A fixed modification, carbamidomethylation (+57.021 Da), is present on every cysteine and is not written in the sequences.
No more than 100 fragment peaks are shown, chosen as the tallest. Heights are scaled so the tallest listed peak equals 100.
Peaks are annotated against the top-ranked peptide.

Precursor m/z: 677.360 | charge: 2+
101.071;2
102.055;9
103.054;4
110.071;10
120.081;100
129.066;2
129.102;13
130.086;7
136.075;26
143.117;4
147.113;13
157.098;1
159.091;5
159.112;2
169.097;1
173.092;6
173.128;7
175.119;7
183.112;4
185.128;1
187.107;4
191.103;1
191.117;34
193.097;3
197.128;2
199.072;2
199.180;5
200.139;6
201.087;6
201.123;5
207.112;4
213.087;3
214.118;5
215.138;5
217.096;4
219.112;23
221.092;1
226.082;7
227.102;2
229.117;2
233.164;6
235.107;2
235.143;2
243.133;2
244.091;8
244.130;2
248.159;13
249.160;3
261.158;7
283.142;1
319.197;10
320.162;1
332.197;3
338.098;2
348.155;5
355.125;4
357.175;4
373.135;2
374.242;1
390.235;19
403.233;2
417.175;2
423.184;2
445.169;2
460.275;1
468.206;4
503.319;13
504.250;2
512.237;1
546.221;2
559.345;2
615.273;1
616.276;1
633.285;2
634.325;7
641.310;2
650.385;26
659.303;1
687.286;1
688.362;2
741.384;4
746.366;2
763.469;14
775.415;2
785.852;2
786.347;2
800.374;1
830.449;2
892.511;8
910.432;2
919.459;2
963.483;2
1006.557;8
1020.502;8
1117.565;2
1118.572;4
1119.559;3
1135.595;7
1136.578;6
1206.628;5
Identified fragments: 102.055 = imm(E); 120.081 = imm(F); 129.102 = y1-H2O; 130.086 = y1-NH3; 147.113 = y1; 173.092 = AT internal; 185.128 = IA internal; 191.117 = a2; 201.087 = AE internal; 215.138 = EI-CO internal; 219.112 = b2; 226.082 = EN-H2O internal; 233.164 = IF-CO internal; 243.133 = EI internal; 244.091 = EN internal; 244.130 = AAT internal; 248.159 = y2; 261.158 = IF internal; 319.197 = y3; 320.162 = a3; 332.197 = FIA internal; 348.155 = b3; 355.125 = ENE-H2O internal; 357.175 = NEI internal; 373.135 = ENE internal; 374.242 = IFI internal; 390.235 = y4; 403.233 = FIAA internal; 445.169 = b4-NH3; 503.319 = y5; 650.385 = y6; 763.469 = y7; 892.511 = y8; 1006.557 = y9; 1118.572 = y10-NH3; 1135.595 = y10; 1206.628 = y11
Proposed sequence: FAENEIFIAATK, probability 0.90
Intensity explained: 66%; Bond coverage: 11 of 11; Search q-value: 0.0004; Protein match: Cytochrome P450 (MEDL_65489, A0A8S3VK68); Taxon: Mytilus edulis; Neutral mass: 1352.705 Da

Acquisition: Material from Mytilus edulis was analysed. Sample conditions: material: digestive gland mitochondria; extract: phosphoprotein enrichment; treatment: normoxic control. Protein digestion was performed with trypsin. The instrument in this experiment was Q Exactive.